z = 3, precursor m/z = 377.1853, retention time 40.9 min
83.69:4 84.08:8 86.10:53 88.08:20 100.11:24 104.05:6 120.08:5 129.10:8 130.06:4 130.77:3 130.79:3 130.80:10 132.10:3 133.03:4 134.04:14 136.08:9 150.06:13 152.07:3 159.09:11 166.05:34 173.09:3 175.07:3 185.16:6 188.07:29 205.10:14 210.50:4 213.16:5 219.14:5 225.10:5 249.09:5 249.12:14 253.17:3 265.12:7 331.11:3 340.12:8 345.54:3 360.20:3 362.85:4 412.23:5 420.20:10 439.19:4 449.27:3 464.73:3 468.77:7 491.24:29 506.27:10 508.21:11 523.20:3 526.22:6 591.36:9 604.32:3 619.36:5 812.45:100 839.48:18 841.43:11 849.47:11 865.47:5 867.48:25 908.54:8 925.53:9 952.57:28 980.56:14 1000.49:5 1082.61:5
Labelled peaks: {"150.06": "y1+ +M", "420.20": "y3+ +NR", "491.24": "y4+ +A", "604.32": "y5+ +L", "225.10": "b2+ +SH", "340.12": "b3+ +D", "439.19": "b4+ +V", "526.22": "b5+ +S", "508.21": "b5-H2O+", "86.10": "immonium L/I", "104.05": "immonium M"}
Likeliest peptide: SHDVSLANRM, confident, 99%
PTMs: none
Formula: C45H76N16O16S
Theoretical neutral mass: 1128.5346 Da
Mass error: -0.5 ppm
Explained intensity: 21%
Bonds covered: 7 of 9
Source protein: Adenylate cyclase type 7 (ADCY7, P51828)
Protein positions: 396-405
Taxon: Homo sapiens
Observed mass: 1128.534 Da
Order not shown by the fragments: S1-H2, N8-R9

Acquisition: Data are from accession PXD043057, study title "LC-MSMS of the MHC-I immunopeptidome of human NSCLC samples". Sample from Homo sapiens. Experimental condition: material: lung tumor tissue; clinical group: non-small cell lung carcinoma; extract: MHC class I immunoprecipitation (W6/32), eluted peptides. Enzyme field: none; sample not digested. The spectra were recorded on orbitrap.